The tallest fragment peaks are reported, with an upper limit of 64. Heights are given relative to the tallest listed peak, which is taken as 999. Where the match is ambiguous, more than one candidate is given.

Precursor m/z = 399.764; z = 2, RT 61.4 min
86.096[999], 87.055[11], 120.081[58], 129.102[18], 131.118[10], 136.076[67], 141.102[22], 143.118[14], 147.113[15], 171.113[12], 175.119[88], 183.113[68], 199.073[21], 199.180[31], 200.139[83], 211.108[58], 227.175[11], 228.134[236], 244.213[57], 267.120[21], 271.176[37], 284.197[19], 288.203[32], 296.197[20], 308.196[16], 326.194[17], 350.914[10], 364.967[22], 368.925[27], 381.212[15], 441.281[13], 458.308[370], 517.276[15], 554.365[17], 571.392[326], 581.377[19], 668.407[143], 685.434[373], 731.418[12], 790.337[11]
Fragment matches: 175.119: y1; 288.203: y2; 458.308: y4; 571.392: y5; 685.434: y6; 228.134: b2; 271.176: y2-NH3; 441.281: y4-NH3; 554.365: y5-NH3; 668.407: y6-NH3; 211.108: b2-NH3; 381.212: b4-NH3; 200.139: a2; 143.118: IG-CO internal; 171.113: IG internal; 199.180: LL-CO internal; 227.175: LL internal; 284.197: IGL internal; 86.096: immonium L/I; 87.055: immonium N
Proposed sequence: INIGLLR (0.99)
Modified residues: none; Elemental formula: C36H67N11O9; Calculated monoisotopic mass: 797.5123 Da; Observed mass: 797.513 Da; Order not fixed by the main ion series: G4-L5

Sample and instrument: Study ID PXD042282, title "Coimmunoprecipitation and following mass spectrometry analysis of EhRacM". Sample from Entamoeba histolytica HM-1:IMSS. Sample conditions: strain: HM-1:IMSS; material: trophozoites; genotype: HA-EhRacM overexpression; treatment: DSP crosslinking; medium: BIS medium; extract: anti-HA co-immunoprecipitation eluate. Digest: trypsin. The instrument was Orbitrap Fusion Lumos.